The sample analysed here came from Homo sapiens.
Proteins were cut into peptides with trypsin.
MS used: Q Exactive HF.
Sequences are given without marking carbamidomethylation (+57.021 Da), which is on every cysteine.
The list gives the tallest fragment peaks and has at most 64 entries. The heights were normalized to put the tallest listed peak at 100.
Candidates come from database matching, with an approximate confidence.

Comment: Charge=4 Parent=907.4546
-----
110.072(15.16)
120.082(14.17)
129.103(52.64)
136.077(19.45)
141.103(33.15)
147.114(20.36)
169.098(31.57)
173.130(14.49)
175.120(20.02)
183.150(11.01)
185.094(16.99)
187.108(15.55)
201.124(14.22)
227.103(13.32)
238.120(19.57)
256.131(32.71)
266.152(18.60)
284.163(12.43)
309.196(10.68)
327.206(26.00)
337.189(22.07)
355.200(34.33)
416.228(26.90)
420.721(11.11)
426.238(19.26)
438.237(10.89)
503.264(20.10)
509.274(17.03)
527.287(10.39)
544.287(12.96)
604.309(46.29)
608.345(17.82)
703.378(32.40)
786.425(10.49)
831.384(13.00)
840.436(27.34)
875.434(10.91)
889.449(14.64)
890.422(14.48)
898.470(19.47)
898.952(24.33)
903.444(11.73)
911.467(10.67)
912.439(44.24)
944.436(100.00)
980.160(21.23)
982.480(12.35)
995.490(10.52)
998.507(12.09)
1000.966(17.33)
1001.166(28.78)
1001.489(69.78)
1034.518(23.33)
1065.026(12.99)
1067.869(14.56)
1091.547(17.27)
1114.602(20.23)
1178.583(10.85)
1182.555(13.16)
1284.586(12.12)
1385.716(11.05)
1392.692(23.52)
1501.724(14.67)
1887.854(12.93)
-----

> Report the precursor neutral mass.
M = (m/z − 1.00728) × 4 = 3625.789 Da.

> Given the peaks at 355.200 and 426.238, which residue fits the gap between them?
gap=71.038; residue=alanine (A); residue mass=71.037

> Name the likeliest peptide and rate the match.
APSVATVGSICDLNLKIPEINSSDM(+15.99)SAHVTSPSGR (confidence 99%)

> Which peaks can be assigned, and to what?
y1 +R 175.12
y4 +PSG 416.23
y5 +S 503.26
y6 +T 604.31
y7 +V 703.38
y8 +H 840.44
y8^2+ 420.72
y9 +A 911.47
y10 +S 998.51
y16^2+ 831.38
y18 +PE 1887.85
y18^2+ 944.44
y19^2+ +I 1000.97
y20^2+ +K 1065.03
y22^2+ +NL 1178.58
y28^3+ 1001.17
y30^3+ +TV 1067.87
y31^3+ +A 1091.55
b2 +AP 169.10
b3 +S 256.13
b4 +V 355.20
b5 +A 426.24
b6 +T 527.29
y18-64^2+ 912.44
b3-18 238.12
b4-18 337.19
b6-18 509.27
b7-18 608.35
a2 141.10
a4 327.21
internal TV-28 173.13
internal PS 185.09
internal SV 187.11
internal TV 201.12
internal PE 227.10
internal PSV-18 266.15
internal PSV 284.16
imm(H) 110.07

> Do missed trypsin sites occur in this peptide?
Missed cleavage count: 1; located after K16.

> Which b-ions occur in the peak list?
b2, b3, b4, b5 and b6.